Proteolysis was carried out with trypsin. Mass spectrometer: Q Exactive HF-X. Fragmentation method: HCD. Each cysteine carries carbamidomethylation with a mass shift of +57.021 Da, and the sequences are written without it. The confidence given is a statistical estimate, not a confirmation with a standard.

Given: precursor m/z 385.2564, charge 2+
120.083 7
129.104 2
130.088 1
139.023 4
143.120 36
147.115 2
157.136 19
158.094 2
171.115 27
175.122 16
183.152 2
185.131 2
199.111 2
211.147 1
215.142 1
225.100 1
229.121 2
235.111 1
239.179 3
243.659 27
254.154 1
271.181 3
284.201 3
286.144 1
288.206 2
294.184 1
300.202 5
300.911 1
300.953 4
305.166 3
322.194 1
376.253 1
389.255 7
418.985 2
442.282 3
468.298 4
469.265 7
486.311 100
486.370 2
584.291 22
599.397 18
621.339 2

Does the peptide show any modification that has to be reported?
No modifications to list.

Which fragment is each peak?
175.122 is y1; 288.206 is y2; 389.255 is y3; 486.311 is y4; 243.659 is y4^2; 599.397 is y5; 300.202 is y5^2; 171.115 is b2; 284.201 is b3; 158.094 is y1-NH3; 271.181 is y2-NH3; 468.298 is y4-H2O; 143.120 is a2; 376.253 is precursor-H2O^2; 183.152 is internal LP-CO; 199.111 is internal PT; 211.147 is internal LP; 215.142 is internal TL

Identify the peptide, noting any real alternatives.
GLLPTLR [high]

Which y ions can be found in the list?
y1, y2, y3, y4 and y5.

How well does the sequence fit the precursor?
The calculated m/z equals 385.2502; accordingly, the error equals +16.2 ppm.